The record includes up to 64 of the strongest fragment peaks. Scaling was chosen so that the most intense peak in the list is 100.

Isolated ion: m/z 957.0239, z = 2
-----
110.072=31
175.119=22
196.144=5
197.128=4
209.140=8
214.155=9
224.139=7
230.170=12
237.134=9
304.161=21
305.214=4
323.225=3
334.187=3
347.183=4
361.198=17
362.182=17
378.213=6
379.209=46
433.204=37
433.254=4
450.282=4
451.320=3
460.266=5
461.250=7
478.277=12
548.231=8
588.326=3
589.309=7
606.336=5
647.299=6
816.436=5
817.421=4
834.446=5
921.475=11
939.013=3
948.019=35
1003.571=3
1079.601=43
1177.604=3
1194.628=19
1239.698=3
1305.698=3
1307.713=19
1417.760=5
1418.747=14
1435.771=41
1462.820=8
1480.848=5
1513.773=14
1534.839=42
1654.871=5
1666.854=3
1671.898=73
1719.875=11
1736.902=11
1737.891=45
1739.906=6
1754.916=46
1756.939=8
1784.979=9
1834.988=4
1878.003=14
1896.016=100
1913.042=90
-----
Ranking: {"QLHVQIDK(tmtpro)VDEER": "99%"}
Elemental formula: C76[13C]7H138N22[15N]2O27
Calculated mass: 1912.0339 Da
From protein: Troponin I, cardiac muscle (TNNI3, A0A9F2WJI2)
Protein positions: 132-144
Residues the ladder does not order: none
Ion assignments:
-----
110.072=31 = Imm-H
175.119=22 = y1
196.144=5 = n/a
197.128=4 = n/a
209.140=8 = internal HV-CO
214.155=9 = a2
224.139=7 = b2-H2O
230.170=12 = n/a
237.134=9 = internal HV
304.161=21 = y2
305.214=4 = intact tag
323.225=3 = n/a
334.187=3 = n/a
347.183=4 = n/a
361.198=17 = b3-H2O
362.182=17 = b3-NH3
378.213=6 = n/a
379.209=46 = b3
433.204=37 = y3
433.254=4 = n/a
450.282=4 = a4
451.320=3 = n/a
460.266=5 = b4-H2O
461.250=7 = b4-NH3
478.277=12 = b4
548.231=8 = y4
588.326=3 = b5-H2O
589.309=7 = b5-NH3
606.336=5 = b5
647.299=6 = y5
816.436=5 = b7-H2O
817.421=4 = b7-NH3
834.446=5 = b7
921.475=11 = n/a
939.013=3 = n/a
948.019=35 = p-H2O^2
1003.571=3 = n/a
1079.601=43 = y6
1177.604=3 = y7-NH3
1194.628=19 = y7
1239.698=3 = n/a
1305.698=3 = n/a
1307.713=19 = y8
1417.760=5 = y9-H2O
1418.747=14 = y9-NH3
1435.771=41 = y9
1462.820=8 = n/a
1480.848=5 = b10
1513.773=14 = n/a
1534.839=42 = y10
1654.871=5 = y11-NH3
1666.854=3 = n/a
1671.898=73 = y11
1719.875=11 = n/a
1736.902=11 = n/a
1737.891=45 = n/a
1739.906=6 = n/a
1754.916=46 = n/a
1756.939=8 = n/a
1784.979=9 = y12
1834.988=4 = n/a
1878.003=14 = n/a
1896.016=100 = n/a
1913.042=90 = p
-----

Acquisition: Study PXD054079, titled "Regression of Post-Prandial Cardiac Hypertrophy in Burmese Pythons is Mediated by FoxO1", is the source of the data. The specimen is from Python bivittatus. Experimental condition: material: heart ventricle tissue; mixed: pooled feeding timepoints (TMT multiplex). enzyme=trypsin. Spectra from Q Exactive HF-X. Fragment m/z values are singly charged equivalents where a charge could be assigned, and as recorded otherwise.